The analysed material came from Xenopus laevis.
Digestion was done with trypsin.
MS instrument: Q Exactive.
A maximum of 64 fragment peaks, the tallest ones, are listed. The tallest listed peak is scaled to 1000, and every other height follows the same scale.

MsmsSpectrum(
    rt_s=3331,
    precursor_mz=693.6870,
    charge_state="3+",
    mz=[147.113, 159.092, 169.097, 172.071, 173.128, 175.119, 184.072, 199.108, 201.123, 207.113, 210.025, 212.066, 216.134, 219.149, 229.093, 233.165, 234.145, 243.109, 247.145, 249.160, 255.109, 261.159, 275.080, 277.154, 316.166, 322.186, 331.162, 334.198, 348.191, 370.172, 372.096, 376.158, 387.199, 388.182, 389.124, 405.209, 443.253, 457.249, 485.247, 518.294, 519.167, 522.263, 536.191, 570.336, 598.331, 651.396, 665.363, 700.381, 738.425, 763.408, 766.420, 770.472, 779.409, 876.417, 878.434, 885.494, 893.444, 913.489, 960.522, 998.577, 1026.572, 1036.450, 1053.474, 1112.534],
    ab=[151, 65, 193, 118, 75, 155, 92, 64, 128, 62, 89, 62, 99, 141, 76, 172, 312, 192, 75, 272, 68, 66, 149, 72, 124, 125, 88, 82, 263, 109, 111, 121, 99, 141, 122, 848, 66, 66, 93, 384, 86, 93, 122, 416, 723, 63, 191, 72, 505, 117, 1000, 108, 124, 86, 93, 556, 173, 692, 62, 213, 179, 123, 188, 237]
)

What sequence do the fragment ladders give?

A precursor at m/z 693.6870 with charge 3+ means a neutral mass of 2078.039 Da.

y ions: C-terminus first, starting mass water plus a proton (19.018):
y1 147.113: +128.095 = K
y2 234.145: +87.032 = S
y3 348.191: +114.046 = N
y4 405.209: +57.018 = G
y5 518.294: +113.085 = L/I
y6 665.363: +147.069 = F
y7 779.409: +114.046 = N
y8 893.444: +114.035 = N
y9 1053.474: +160.030 = C(+57.02)
From the last y ion up to MH+: 1025.57 = a gap, left open

Starting from a proton (1.007), the b series reads from the N-terminus:
b? 485.247: +484.240 = a gap, left open
b? 598.331: +113.084 = L/I
b? 766.420: +168.089 = perhaps A + P (order unknown)
b? 913.489: +147.069 = F
b? 1026.572: +113.083 = L/I

That gives <484.240>L<168.089>FLC[Carbamidomethyl]NNFLGNSK; these steps do not settle the rest. Any L could be I.

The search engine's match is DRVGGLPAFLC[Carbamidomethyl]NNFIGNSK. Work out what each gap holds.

The gap of 484.240 is DRVGG, calculated 484.239.
The gap of 168.089 is PA, calculated 168.090.
The peptide's calculated mass is 2078.037 Da.

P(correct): 99%
What each peak is: 147.113 -> y1, 234.145 -> y2, 348.191 -> y3, 405.209 -> y4, 518.294 -> y5, 665.363 -> y6, 779.409 -> y7, 893.444 -> y8, 1053.474 -> y9, 485.247 -> b5, 598.331 -> b6, 766.420 -> b8, 913.489 -> b9, 457.249 -> b9^2, 1026.572 -> b10, 216.134 -> y2-H2O, 331.162 -> y3-NH3, 387.199 -> y4-H2O, 388.182 -> y4-NH3, 876.417 -> y8-NH3, 1036.450 -> y9-NH3, 255.109 -> b2-NH3, 570.336 -> a6, 738.425 -> a8, 885.494 -> a9, 998.577 -> a10, 169.097 -> internal PA, 172.071 -> internal GN, 229.093 -> internal NN, 233.165 -> internal FL-CO, 261.159 -> internal FL, 275.080 -> internal C[Carbamidomethyl]N, 316.166 -> internal PAF, 389.124 -> internal C[Carbamidomethyl]NN, 536.191 -> internal C[Carbamidomethyl]NNF